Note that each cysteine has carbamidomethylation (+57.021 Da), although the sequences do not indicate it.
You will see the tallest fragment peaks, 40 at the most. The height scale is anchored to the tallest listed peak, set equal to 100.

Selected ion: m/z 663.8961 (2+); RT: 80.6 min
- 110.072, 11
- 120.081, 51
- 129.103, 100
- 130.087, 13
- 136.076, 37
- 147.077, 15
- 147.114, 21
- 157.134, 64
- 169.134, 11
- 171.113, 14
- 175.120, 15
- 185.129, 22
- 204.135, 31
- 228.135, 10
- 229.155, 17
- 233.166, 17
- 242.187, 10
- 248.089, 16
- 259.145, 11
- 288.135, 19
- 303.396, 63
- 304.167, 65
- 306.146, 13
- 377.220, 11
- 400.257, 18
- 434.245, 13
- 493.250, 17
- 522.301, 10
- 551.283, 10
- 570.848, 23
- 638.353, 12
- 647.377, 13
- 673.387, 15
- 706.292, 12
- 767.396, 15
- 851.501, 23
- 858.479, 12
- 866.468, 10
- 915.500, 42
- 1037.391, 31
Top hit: IGLKGPLM(ox)TPVGK
Assignment confidence: very high, 99%
Mods: oxidation on M8; Error: +2.7 ppm; Share of listed intensity explained: 30%; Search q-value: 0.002; Organism: Drosophila melanogaster; Neutral mass: 1325.778 Da
Marked peaks:
mz,ion
129.103,y1-H2O
915.500,y9
204.135,y2
851.501,y9-CH4SO
147.114,y1
400.257,y4
171.113,b2
130.087,y1-NH3
858.479,y8
522.301,y10^2

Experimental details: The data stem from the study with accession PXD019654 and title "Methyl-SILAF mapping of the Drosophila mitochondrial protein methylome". Source organism: Drosophila melanogaster. Cleavage enzyme: trypsin. Fragmentation by HCD.